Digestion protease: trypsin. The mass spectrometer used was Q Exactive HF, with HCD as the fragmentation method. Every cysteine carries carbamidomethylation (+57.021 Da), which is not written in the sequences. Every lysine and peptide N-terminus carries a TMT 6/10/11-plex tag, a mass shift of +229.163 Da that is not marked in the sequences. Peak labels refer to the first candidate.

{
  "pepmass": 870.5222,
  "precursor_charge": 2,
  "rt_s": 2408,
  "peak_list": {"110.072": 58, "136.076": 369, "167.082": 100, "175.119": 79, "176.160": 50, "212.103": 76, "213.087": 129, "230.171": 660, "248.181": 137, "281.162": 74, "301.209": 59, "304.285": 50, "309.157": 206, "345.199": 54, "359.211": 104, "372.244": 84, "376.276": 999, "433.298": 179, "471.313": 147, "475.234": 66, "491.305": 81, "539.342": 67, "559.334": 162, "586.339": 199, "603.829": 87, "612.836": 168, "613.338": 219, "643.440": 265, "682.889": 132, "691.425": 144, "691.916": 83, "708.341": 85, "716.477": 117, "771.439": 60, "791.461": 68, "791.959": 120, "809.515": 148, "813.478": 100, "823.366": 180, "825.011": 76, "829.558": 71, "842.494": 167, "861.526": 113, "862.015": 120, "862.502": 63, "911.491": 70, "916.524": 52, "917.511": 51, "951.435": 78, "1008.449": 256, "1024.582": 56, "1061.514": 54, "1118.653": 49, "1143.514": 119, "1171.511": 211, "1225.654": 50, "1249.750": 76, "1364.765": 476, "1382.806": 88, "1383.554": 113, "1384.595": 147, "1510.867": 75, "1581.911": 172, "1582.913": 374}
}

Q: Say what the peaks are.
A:
whole tag: 230.171
b1: 359.211
y1: 376.276
y2: 491.305
b7++: 682.889
y7++: 691.425
b2: 716.477
b3: 829.558
parent-H2O++: 861.526
parent-NH3++: 862.015
y5: 911.491
y6: 1024.582
b5-H2O: 1118.653
b6: 1249.750
b7: 1364.765

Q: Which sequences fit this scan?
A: EKLCFLDK, 0.98

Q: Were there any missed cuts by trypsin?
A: 1 skipped, after K2.